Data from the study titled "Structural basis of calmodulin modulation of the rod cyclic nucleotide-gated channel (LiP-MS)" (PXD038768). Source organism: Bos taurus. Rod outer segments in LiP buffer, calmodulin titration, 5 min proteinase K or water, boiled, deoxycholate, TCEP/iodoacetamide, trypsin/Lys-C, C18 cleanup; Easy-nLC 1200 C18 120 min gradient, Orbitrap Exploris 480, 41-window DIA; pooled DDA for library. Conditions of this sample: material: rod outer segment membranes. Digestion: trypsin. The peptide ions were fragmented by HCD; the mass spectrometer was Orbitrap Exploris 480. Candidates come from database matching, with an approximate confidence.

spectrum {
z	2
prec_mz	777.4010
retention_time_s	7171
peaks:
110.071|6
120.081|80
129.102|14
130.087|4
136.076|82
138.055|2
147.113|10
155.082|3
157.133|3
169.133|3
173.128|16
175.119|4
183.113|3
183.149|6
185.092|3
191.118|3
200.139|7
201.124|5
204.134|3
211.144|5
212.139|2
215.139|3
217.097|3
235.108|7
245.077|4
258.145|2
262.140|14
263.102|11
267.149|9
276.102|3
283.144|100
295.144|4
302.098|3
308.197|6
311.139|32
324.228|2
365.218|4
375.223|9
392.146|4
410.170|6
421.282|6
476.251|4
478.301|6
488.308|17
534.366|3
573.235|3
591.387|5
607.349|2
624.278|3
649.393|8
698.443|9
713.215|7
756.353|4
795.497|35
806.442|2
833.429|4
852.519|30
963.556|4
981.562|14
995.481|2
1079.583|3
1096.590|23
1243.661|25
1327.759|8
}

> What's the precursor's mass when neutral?
1552.787 Da, where the mass equals 2 times (m/z − 1.00728).

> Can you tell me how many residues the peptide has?
Number of residues: 13.

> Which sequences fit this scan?
YFFDEGPPILLDK
Reliability: high

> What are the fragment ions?
147.11 → y1
262.14 → y2
375.22 → y3
488.31 → y4
698.44 → y6
795.50 → y7
852.52 → y8
981.56 → y9
1096.59 → y10
1243.66 → y11
311.14 → b2
573.24 → b4
129.10 → y1-H2O
130.09 → y1-NH3
963.56 → y9-H2O
283.14 → a2
155.08 → internal-GP
183.15 → internal-PI-CO
211.14 → internal-PI
235.11 → internal-FD-CO
245.08 → internal-DE
263.10 → internal-FD
267.15 → internal-FF-CO
295.14 → internal-FF
302.10 → internal-DEG
308.20 → internal-PPI
324.23 → internal-PIL
365.22 → internal-GPPI
392.15 → internal-FDE
410.17 → internal-FFD
421.28 → internal-PPIL
534.37 → internal-PPILL
649.39 → internal-PPILLD
120.08 → immonium F
136.08 → immonium Y

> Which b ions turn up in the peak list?
b2 and b4.

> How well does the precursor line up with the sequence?
Since the calculated m/z is 777.3979, the error works out to +3.9 ppm.